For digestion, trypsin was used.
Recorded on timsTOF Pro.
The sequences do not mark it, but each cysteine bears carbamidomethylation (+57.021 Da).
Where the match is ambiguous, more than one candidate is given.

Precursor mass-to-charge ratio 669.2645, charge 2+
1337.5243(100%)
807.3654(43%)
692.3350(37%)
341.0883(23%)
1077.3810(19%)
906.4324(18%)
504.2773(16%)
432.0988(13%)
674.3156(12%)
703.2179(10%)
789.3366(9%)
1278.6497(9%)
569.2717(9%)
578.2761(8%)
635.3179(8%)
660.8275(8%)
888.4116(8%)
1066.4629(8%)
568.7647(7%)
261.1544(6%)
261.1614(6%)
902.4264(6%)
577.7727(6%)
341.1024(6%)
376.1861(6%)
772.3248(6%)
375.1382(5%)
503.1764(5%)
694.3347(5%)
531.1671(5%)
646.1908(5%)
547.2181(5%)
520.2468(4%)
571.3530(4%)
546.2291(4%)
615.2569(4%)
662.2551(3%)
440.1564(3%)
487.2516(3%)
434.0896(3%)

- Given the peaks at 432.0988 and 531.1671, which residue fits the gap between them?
  The peaks are 99.0683 apart, matching valine (V) with residue mass 99.0684.

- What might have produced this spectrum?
  [Gln->pyro-Glu]-QCCVDGMKDNK (high)

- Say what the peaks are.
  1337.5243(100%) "precursor"
807.3654(43%) "y(7)"
692.3350(37%) "y(6)"
341.0883(23%) "n/a"
1077.3810(19%) "b(9)"
906.4324(18%) "y(8)"
504.2773(16%) "y(4)"
432.0988(13%) "b(3)"
674.3156(12%) "n/a"
703.2179(10%) "b(6)"
789.3366(9%) "n/a"
1278.6497(9%) "n/a"
569.2717(9%) "n/a"
578.2761(8%) "n/a"
635.3179(8%) "y(5)"
660.8275(8%) "n/a"
888.4116(8%) "y(8)-H2O"
1066.4629(8%) "y(9)"
568.7647(7%) "n/a"
261.1544(6%) "y(2)"
261.1614(6%) "n/a"
902.4264(6%) "n/a"
577.7727(6%) "n/a"
341.1024(6%) "n/a"
376.1861(6%) "y(3)"
772.3248(6%) "n/a"
375.1382(5%) "n/a"
503.1764(5%) "a(4)"
694.3347(5%) "n/a"
531.1671(5%) "b(4)"
646.1908(5%) "b(5)"
547.2181(5%) "n/a"
520.2468(4%) "n/a"
571.3530(4%) "n/a"
546.2291(4%) "n/a"
615.2569(4%) "n/a"
662.2551(3%) "n/a"
440.1564(3%) "n/a"
487.2516(3%) "y(4)-NH3"
434.0896(3%) "n/a"

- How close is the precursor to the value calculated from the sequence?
  The calculated value is m/z 669.2678, and the resulting error is -4.9 ppm.

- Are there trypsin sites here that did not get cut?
  The peptide has 1, after K8.

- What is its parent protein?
  Complement C3 (LOC113049641, A0A6P6K6U1, Carassius auratus), residues 681 to 691.

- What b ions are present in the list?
  b3, b4, b5, b6 and b9.